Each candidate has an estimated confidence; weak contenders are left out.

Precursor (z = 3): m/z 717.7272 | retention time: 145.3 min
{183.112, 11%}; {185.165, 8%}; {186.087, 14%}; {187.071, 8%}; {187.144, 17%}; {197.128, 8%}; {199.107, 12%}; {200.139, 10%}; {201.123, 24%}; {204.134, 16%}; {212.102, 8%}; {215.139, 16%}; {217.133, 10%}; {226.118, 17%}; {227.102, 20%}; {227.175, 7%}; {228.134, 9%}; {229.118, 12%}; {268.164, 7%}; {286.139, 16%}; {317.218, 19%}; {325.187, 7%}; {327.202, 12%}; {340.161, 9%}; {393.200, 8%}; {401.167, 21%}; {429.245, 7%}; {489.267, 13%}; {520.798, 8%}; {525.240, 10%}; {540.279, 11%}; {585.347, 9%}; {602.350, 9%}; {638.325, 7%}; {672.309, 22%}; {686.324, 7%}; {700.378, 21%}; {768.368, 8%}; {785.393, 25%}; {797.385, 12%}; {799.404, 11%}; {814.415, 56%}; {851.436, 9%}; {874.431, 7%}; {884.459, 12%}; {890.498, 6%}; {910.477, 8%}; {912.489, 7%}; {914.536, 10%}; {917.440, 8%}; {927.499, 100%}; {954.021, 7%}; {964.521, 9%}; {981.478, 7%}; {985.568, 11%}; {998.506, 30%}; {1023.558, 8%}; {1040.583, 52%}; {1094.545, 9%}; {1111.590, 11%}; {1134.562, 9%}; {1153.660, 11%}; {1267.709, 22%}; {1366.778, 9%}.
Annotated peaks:
186.09: internal GQ
200.14: internal NI-CO
217.13: a2
226.12: internal PQ
227.18: internal II
228.13: internal NI
327.20: internal LVN
340.16: internal PQN
429.25: y4
520.80: y9++
525.24: internal PQNGQ
585.35: y5
638.33: internal PQNGQL
672.31: b6
700.38: y6
768.37: b7-NH3
785.39: b7
797.39: y7-NH3
814.42: y7
884.46: b8
927.50: y8
954.02: y17++
981.48: b9-NH3
998.51: b9
1023.56: y9-NH3
1040.58: y9
1111.59: b10
1153.66: y10
1267.71: y11
1366.78: y12
Sequences that fit:
1. FPQNGQLVNIILNDRPGQK - 0.98
Share of listed intensity explained: 59%; Source protein: beta-N-acetylhexosaminidase (nagA, Q8KAN2); Species: Chlorobaculum tepidum; Observed mass: 2150.160 Da; Order not shown by the fragments: F1-P2, Q3-Q6, P16-K19

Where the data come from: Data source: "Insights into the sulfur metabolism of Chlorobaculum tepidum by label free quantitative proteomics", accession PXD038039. The sample is from Chlorobaculum tepidum TLS. Experimental condition: material: whole cell lysate; time: 20 hours post incubation. Digestion of the proteins employed trypsin. Fragmentation method: HCD.